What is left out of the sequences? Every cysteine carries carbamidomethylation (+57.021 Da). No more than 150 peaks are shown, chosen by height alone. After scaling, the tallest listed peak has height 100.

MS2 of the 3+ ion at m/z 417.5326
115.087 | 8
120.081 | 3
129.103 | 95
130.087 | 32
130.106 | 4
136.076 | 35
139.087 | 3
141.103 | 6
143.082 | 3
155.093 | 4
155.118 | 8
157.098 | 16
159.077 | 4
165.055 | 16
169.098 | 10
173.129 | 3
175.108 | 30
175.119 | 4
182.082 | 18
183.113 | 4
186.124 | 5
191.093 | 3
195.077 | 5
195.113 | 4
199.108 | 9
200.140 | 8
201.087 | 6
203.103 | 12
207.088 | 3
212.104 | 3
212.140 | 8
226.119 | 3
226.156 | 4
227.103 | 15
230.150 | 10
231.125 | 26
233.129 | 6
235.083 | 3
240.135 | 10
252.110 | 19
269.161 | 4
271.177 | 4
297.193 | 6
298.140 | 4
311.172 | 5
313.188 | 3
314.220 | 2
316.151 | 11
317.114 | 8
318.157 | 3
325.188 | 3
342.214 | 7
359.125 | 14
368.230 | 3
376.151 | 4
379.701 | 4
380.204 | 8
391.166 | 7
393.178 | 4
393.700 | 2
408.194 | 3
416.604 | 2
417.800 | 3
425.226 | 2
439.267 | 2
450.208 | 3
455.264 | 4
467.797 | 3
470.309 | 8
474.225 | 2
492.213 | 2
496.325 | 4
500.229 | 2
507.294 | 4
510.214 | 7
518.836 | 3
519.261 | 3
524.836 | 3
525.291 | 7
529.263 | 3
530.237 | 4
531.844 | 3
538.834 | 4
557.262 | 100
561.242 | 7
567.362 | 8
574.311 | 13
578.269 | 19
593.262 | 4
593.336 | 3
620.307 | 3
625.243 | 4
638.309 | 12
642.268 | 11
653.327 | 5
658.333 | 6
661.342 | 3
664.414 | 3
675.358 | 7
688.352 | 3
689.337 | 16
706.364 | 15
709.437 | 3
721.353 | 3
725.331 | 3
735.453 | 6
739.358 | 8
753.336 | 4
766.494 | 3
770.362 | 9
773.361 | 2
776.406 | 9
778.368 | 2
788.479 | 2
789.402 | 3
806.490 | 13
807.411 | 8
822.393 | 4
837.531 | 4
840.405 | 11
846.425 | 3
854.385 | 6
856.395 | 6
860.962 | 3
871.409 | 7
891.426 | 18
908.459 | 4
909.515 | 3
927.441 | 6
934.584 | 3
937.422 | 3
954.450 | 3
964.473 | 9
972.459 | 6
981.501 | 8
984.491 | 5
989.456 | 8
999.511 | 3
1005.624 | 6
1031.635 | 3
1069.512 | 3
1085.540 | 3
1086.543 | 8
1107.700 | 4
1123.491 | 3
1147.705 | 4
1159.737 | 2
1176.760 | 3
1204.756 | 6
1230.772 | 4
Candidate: TTKM[+15.9949]DKHNPY (90%)
Modifications: oxidation on M4
Molecular formula: C53H83N15O18S
Theoretical neutral mass: 1249.5761 Da
Mass error: -0.1 ppm
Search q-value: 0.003
Taxon: Caenorhabditis elegans
Observed mass: 1249.576 Da
Order not shown by the fragments: K3-M4
Annotation:
182.082,y(1)
393.178,y(3)
530.237,y(4)
658.333,y(5)
773.361,y(6)
203.103,b(2)
593.262,b(5)
721.353,b(6)
972.459,b(8)
1069.512,b(9)
376.151,y(3)-NH3
856.395,y(7)-CH4SO
984.491,y(8)-CH4SO
1085.540,y(9)-CH4SO
313.188,b(3)-H2O
157.098,b(3)-H2O 2+
529.263,b(5)-CH4SO
840.405,b(7)-H2O
908.459,b(8)-CH4SO
954.450,b(8)-H2O
175.108,a(2)
136.076,immonium Y

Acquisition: Origin (species): Caenorhabditis elegans. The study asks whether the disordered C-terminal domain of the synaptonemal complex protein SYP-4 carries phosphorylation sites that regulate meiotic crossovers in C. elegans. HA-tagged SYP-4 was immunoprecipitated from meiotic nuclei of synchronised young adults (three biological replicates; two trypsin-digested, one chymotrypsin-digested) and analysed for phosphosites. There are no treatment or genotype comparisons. The sample: strain: syp-4::ha(ie29); gfp::cosa-1(meIs8); genotype: HA-tagged SYP-4, GFP-tagged COSA-1; material: meiotic nuclei from germline; time: young adult (48 hours after L1); medium: peptone-enriched nematode growth medium with E. coli OP50; treatment: bait: anti-HA antibody (SYP-4::HA); extract: anti-HA immunoprecipitation, in-gel digestion. Digestion was done with chymotrypsin.